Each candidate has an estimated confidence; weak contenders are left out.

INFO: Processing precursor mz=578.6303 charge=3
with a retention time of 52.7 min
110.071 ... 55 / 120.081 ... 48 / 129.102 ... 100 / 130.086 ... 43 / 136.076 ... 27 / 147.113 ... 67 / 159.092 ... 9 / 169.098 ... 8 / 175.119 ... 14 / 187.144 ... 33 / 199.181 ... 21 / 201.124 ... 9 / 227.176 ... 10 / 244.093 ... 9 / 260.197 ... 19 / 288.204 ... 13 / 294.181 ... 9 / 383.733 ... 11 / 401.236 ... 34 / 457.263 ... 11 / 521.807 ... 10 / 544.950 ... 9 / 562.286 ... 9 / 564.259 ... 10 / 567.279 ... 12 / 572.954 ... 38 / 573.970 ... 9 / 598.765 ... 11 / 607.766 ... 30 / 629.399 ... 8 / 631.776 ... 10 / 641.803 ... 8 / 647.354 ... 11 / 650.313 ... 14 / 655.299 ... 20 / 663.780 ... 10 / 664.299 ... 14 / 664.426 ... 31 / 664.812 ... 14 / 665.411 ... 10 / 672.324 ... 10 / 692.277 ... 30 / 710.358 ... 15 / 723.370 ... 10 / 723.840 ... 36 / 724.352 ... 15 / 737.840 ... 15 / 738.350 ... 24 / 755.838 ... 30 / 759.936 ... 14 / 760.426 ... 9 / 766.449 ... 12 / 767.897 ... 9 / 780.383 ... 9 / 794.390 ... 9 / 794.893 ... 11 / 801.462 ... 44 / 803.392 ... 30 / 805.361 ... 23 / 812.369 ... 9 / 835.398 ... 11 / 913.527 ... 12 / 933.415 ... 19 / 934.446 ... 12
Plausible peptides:
1) KGEMMDLQHGSLFLK, probability 99%
Modifications: none | Formula: C76H124N20O22S2 | Monoisotopic mass: 1732.8640 Da | Matched intensity: 57% | Bond coverage: 10 of 14 | Species: Mus musculus | Neutral mass: 1732.869 Da | Specificity: one end was not made by the enzyme | Residues whose order the peaks leave open: G2-E3, M4-D6, H9-G10
Fragment matches:
- Imm-H, 110.071
- Imm-F, 120.081
- y1-H2O, 129.102
- y1-NH3, 130.086
- y1, 147.113
- b2-NH3, 169.098
- internal SL, 201.124
- y2, 260.197
- y7^2, 401.236
- y9^2, 521.807
- b10^2, 564.259
- parent-NH3^3, 572.954
- b11-H2O^2, 598.765
- b11^2, 607.766
- b12-H2O^2, 655.299
- b12^2, 664.299
- b6, 692.277
- y12^2, 710.358
- b13^2, 737.840
- b14^2, 794.390
- b14^2 iso1, 794.893
- y7, 801.462
- y14^2, 803.392
- b7, 805.361
- b8, 933.415

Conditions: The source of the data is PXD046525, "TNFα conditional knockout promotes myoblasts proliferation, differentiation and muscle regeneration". This one is from Mus musculus. Recorded for this sample: material: primary myoblasts; genotype: floxed control (Tnf flox); time: 2 days differentiation; extract: cytoplasmic protein fraction. The proteins underwent trypsin digestion. Fragmentation: HCD; instrument: Orbitrap Exploris 480.